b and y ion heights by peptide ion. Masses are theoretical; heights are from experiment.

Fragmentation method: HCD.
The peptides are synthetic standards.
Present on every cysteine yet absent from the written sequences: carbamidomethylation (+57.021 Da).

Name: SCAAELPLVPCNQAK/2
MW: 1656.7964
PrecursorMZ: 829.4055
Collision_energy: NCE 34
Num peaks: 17
147.113 1 y1
218.150 1 y2
248.070 12 b2
319.107 21 b3
346.208 2 y3
390.144 12 b4
460.251 7 y4
519.187 11 b5
620.282 3 y5
632.271 5 b6
717.335 100 y6
729.324 1 b7
816.403 10 y7
929.487 4 y8
1026.540 60 y9
1139.624 6 y10
1268.667 2 y11

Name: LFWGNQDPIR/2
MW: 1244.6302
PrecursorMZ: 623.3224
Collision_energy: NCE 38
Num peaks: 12
175.119 16 y1
261.160 6 b2
288.203 2 y2
385.256 100 y3
493.246 1 y8++
500.283 7 y4
504.261 2 b4
628.341 8 y5
742.384 14 y6
799.406 71 y7
985.485 54 y8
1132.553 6 y9

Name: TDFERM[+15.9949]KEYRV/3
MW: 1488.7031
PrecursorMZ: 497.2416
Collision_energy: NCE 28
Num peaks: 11
118.086 4 y1
217.082 32 b2
274.187 8 y2
437.251 15 y3
499.266 14 y7++
563.787 19 y8++
566.293 11 y4
637.322 100 y9++
686.819 4 b10++
694.388 4 y5
694.835 63 y10++

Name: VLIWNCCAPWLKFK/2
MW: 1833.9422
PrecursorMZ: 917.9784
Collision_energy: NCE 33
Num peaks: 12
147.113 13 y1
213.160 100 b2
294.181 31 y2
326.244 24 b3
422.276 26 y3
662.320 15 y10++
811.902 18 y12++
818.492 50 y6
1049.560 28 y8
1209.591 36 y9
1323.634 39 y10
1509.713 50 y11

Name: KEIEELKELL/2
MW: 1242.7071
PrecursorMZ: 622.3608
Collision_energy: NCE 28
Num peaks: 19
132.102 12 y1
245.186 31 y2
258.145 12 b2
371.229 35 b3
374.229 5 y3
435.750 2 b7++
500.271 62 b4
502.324 18 y4
556.814 100 b9++
615.408 15 y5
629.314 22 b5
742.398 68 b6
744.450 11 y6
870.493 30 b7
873.493 19 y7
986.577 34 y8
999.536 36 b8
1112.620 9 b9
1115.619 25 y9

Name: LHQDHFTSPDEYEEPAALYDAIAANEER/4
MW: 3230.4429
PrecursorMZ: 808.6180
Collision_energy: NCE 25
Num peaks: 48
175.119 4 y1
251.150 4 b2
304.162 6 y2
345.164 3 y6++
401.706 7 y7++
433.204 5 y3
437.225 1 y8++
483.725 1 b8++
547.247 29 y4
576.270 3 y10++
576.909 4 b14+++
589.765 1 b10++
609.260 6 b15+++
618.284 68 y5
631.295 10 b5
632.812 2 y11++
632.939 12 b16+++
654.286 9 b11++
656.618 17 b17+++
689.321 100 y6
694.313 9 b18+++
735.818 9 b12++
748.668 3 b19+++
752.376 5 y14++
778.363 1 b6
787.010 11 b20+++
800.339 18 b13++
802.405 40 y7
810.689 7 b21+++
848.384 2 b22+++
864.860 56 b14++
873.442 20 y8
879.411 3 b7
913.387 4 b15++
948.905 28 b16++
966.443 5 b8
984.424 78 b17++
988.469 31 y9
1027.471 3 y18++
1040.966 49 b18++
1122.498 4 b19++
1151.533 15 y10
1180.011 16 b20++
1215.530 28 b21++
1264.617 3 y11
1307.565 3 b11
1307.590 3 b23++
1728.714 4 b14

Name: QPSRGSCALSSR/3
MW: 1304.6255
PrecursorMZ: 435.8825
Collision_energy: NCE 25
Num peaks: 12
175.119 16 y1
231.637 9 y4++
262.151 7 y2
307.156 5 b6++
349.183 100 y3
462.267 81 y4
522.748 23 b10++
533.304 52 y5
540.764 12 y10++
589.291 16 y11++
613.305 8 b6
693.335 11 y6

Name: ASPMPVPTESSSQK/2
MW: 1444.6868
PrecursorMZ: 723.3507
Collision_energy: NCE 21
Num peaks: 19
147.113 1 y1
159.076 1 b2
256.129 7 b3
362.203 1 y3
387.170 14 b4
432.209 2 y8++
484.222 1 b5
530.269 16 y10++
536.267 1 y5
583.291 8 b6
595.790 1 y11++
644.316 100 y12++
687.832 5 y13++
863.411 22 y8
962.479 2 y9
1059.532 59 y10
1190.572 3 y11
1287.625 2 y12
1299.589 1 b13

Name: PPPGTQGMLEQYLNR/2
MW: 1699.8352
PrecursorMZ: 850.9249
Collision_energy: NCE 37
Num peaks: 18
175.119 22 y1
195.113 13 b2
289.162 9 y2
402.246 10 y3
565.309 15 y4
693.368 41 y5
753.872 38 y13++
802.398 93 y14++
822.410 32 y6
879.439 4 b9
935.495 43 y7
1066.535 23 y8
1123.556 83 y9
1251.615 28 y10
1352.663 13 y11
1409.684 44 y12
1506.737 100 y13
1603.790 9 y14